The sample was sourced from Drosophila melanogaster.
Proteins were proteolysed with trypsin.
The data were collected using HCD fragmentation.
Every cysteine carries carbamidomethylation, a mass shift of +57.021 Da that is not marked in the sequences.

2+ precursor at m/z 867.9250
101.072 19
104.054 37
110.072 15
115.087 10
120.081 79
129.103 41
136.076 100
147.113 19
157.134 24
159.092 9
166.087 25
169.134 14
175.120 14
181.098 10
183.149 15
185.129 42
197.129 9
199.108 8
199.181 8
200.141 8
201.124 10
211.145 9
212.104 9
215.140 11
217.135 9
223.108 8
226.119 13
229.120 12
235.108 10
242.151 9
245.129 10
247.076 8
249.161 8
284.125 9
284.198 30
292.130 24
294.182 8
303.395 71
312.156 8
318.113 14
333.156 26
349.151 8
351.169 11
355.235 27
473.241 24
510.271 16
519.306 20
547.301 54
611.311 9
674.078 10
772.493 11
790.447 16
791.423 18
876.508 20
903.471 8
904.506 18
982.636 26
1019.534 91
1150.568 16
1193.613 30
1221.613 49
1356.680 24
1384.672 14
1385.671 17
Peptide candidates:
#1 RNLYPFIDMAYQGF - near certain, 99%
Mods: none
Monoisotopic mass: 1733.8236 Da
Mass error: +6.8 ppm
Share of listed intensity explained: 61%
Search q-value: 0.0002
Observed mass: 1733.835 Da
Order taken from the database: R1-Y4, P5-F6
Fragment matches:
101.072 19 immonium Q
104.054 37 immonium M
110.072 15 unassigned
115.087 10 unassigned
120.081 79 immonium F
129.103 41 unassigned
136.076 100 immonium Y
147.113 19 unassigned
157.134 24 unassigned
159.092 9 unassigned
166.087 25 y1
169.134 14 unassigned
175.120 14 unassigned
181.098 10 unassigned
183.149 15 unassigned
185.129 42 unassigned
197.129 9 unassigned
199.108 8 unassigned
199.181 8 unassigned
200.141 8 unassigned
201.124 10 internal-ID-CO
211.145 9 unassigned
212.104 9 unassigned
215.140 11 unassigned
217.135 9 internal-PF-CO
223.108 8 y2
226.119 13 unassigned
229.120 12 internal-ID
235.108 10 internal-AY
242.151 9 unassigned
245.129 10 internal-PF
247.076 8 internal-DM
249.161 8 unassigned
284.125 9 unassigned
284.198 30 unassigned
292.130 24 internal-YQ
294.182 8 unassigned
303.395 71 unassigned
312.156 8 unassigned
318.113 14 internal-DMA
333.156 26 y3-H2O
349.151 8 internal-YQG
351.169 11 y3
355.235 27 unassigned
473.241 24 internal-PFID
510.271 16 b8(2+)
519.306 20 a4
547.301 54 b4
611.311 9 b10(2+)
674.078 10 unassigned
772.493 11 unassigned
790.447 16 unassigned
791.423 18 b6
876.508 20 a7
903.471 8 unassigned
904.506 18 b7
982.636 26 unassigned
1019.534 91 b8
1150.568 16 b9
1193.613 30 a10
1221.613 49 b10
1356.680 24 a11
1384.672 14 b11
1385.671 17 b11 isotope